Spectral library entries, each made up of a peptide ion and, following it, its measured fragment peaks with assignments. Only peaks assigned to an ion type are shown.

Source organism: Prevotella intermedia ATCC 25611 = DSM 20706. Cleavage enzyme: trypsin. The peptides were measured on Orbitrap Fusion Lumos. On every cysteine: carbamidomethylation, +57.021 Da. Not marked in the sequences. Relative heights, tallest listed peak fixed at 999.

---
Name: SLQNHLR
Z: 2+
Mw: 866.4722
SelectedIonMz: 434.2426
x: [84.044, 86.096, 101.071, 110.071, 173.128, 175.119, 201.124, 288.203, 325.674, 334.185, 390.727, 425.263, 493.254, 522.278, 539.306, 650.339, 667.365]
rel: [52, 161, 147, 57, 999, 210, 110, 116, 138, 37, 71, 146, 25, 35, 302, 228, 531]
assignment: ["imm(Q-NH3)", "imm(L/I)", "imm(Q)", "imm(H)", "a2", "y1", "b2", "y2", "y5-NH3++", "y5++", "y6++", "y3", "internal-LQNH", "y4-NH3", "y4", "y5-NH3", "y5"]
Certainty: 99%

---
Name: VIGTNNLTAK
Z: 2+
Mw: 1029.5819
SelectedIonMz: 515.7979
x: [84.081, 86.096, 129.102, 147.113, 171.113, 185.165, 200.139, 213.160, 218.150, 319.198, 387.163, 400.717, 432.282, 457.259, 466.265, 546.330, 660.368, 761.414, 800.426, 818.437, 931.521]
rel: [22, 410, 144, 60, 19, 888, 35, 183, 25, 81, 28, 51, 29, 49, 35, 20, 63, 50, 106, 999, 86]
assignment: ["imm(K-NH3)", "imm(L/I)", "y1-H2O", "y1", "internal-IG", "a2", "y2-H2O", "b2", "y2", "y3", "internal-GTNN", "y8-H2O++", "y4", "y9-H2O++", "y9++", "y5", "y6", "y7", "y8-H2O", "y8", "y9"]
Certainty: 99%

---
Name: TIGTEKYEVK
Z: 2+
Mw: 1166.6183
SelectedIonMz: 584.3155
x: [129.102, 130.086, 147.113, 187.144, 215.139, 246.181, 468.244, 477.250, 533.793, 795.425, 922.452, 935.481, 953.492]
rel: [263, 85, 190, 999, 200, 159, 78, 203, 80, 84, 90, 92, 773]
assignment: ["y1-H2O", "y1-NH3", "y1", "a2", "b2", "y2", "y8-H2O++", "y8++", "y9++", "y6", "b8", "y8-H2O", "y8"]
Certainty: 99%

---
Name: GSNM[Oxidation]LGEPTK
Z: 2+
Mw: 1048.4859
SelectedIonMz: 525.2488
x: [84.080, 86.096, 87.055, 117.065, 129.102, 130.086, 145.060, 147.112, 199.107, 248.160, 259.103, 262.085, 327.202, 345.213, 388.128, 406.139, 453.223, 474.254, 493.251, 516.244, 531.276, 644.360, 727.396, 791.396, 905.438]
rel: [205, 329, 203, 111, 457, 129, 126, 313, 79, 146, 165, 203, 77, 976, 125, 122, 104, 80, 219, 138, 999, 638, 92, 225, 99]
assignment: ["imm(K-NH3)", "imm(L/I)", "imm(N)", "a2", "y1-H2O", "y1-NH3", "b2", "y1", "internal-PT", "y2", "b3", "internal-NM[Oxidation]", "y3-H2O", "y3", "b4-H2O", "b4", "y8++", "y4", "precursor-CH4SO++", "precursor-H2O++", "y5", "y6", "y7-CH4SO", "y7", "y8"]
Certainty: 99%

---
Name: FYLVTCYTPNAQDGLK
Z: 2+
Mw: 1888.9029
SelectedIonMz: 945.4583
x: [120.081, 129.102, 136.075, 147.113, 185.165, 213.160, 262.086, 277.154, 283.144, 311.139, 424.223, 432.246, 526.225, 560.303, 631.337, 842.437, 943.485, 1106.547, 1266.576, 1367.626, 1466.694]
rel: [126, 96, 326, 94, 84, 80, 106, 115, 714, 999, 429, 71, 145, 111, 97, 856, 364, 314, 246, 503, 138]
assignment: ["imm(F)", "y1-H2O", "imm(Y)", "y1", "internal-LV-CO", "internal-LV", "internal-TC", "internal-YL", "a2", "b2", "b3", "y4", "internal-PNAQD", "y5", "y6", "y8", "y9", "y10", "y11", "y12", "y13"]
Certainty: 99%

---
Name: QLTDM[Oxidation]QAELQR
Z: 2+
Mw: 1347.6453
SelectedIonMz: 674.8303
x: [101.070, 175.118, 187.144, 197.128, 214.155, 215.139, 217.082, 224.139, 225.123, 242.150, 303.177, 325.186, 416.261, 440.215, 441.198, 446.220, 545.304, 588.234, 616.341, 665.824, 727.374, 744.399, 827.436, 891.434, 942.461, 1006.461, 1043.510, 1107.507]
rel: [116, 271, 361, 315, 586, 335, 129, 166, 134, 233, 247, 105, 496, 157, 211, 119, 480, 103, 612, 999, 191, 440, 294, 288, 229, 243, 752, 609]
assignment: ["a1", "y1", "internal-LT-CO", "internal-LT-H2O", "a2", "internal-LT", "internal-TD", "b2-H2O", "b2-NH3", "b2", "y2", "b3-H2O", "y3", "b4-H2O", "b4-NH3", "y7++", "y4", "b5-NH3", "y5", "precursor-H2O++", "y6-NH3", "y6", "y7-CH4SO", "y7", "y8-CH4SO", "y8", "y9-CH4SO", "y9"]
Certainty: 99%